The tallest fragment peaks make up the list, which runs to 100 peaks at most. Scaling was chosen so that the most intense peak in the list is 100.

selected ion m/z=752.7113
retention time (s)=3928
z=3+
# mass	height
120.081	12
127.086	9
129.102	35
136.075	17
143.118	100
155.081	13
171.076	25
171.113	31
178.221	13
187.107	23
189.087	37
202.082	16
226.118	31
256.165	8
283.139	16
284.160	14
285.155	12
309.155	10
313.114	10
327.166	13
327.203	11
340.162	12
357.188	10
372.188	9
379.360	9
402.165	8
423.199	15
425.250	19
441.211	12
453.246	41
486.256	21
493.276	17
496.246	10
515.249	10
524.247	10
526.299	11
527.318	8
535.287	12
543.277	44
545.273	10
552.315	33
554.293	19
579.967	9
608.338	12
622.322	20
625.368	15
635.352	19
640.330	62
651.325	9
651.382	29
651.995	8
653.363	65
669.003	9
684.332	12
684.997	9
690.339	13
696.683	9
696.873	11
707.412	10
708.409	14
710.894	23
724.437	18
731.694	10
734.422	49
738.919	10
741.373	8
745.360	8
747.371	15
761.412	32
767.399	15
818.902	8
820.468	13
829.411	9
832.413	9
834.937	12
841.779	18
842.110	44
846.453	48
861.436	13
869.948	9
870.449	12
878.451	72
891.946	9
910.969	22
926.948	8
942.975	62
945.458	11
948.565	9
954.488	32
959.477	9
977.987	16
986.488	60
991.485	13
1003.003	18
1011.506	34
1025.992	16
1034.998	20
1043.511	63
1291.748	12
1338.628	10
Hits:
1. GLNSESM[Oxidation]TEETLKRAKEIGF (0.99)
Modified residues: oxidation on M7
Calculated mass: 2255.1104 Da
Mass error: +0.8 ppm
Matched intensity: 34%
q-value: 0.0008
Protein: Carbamoyl-phosphate synthase [ammonia], mitochondrial (CPS1, P31327)
Position in protein: 893-912
Protein's organism: Homo sapiens
Precursor neutral mass: 2255.112 Da
Stretches of unproven order: G1-L2, E10-L12, R14-F20
Ions assigned: a2 = 143.118 | y15++ = 878.451 | y18++ = 1043.511 | y16++ = 942.975 | y17++ = 986.488 | y15-CH4SO++ = 846.453 | y18-CH4SO++ = 1011.506 | y17-CH4SO++ = 954.488 | y13++ = 761.412 | b2 = 171.113 | y12++ = 710.894 | y16-CH4SO++ = 910.969 | y18-NH3++ = 1034.998 | y7 = 820.468 | immonium F = 120.081 | y11 = 1291.748 | y14++ = 834.937 | b3 = 285.155 | y8 = 948.565 | b4 = 372.188

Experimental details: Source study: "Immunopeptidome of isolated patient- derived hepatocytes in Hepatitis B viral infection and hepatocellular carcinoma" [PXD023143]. This one is from Homo sapiens. Experimental condition: extract: HLA-I bound peptides (immunoprecipitation). The samples were not digested with a protease. The spectra come from Orbitrap Fusion Lumos, and fragmentation was by HCD.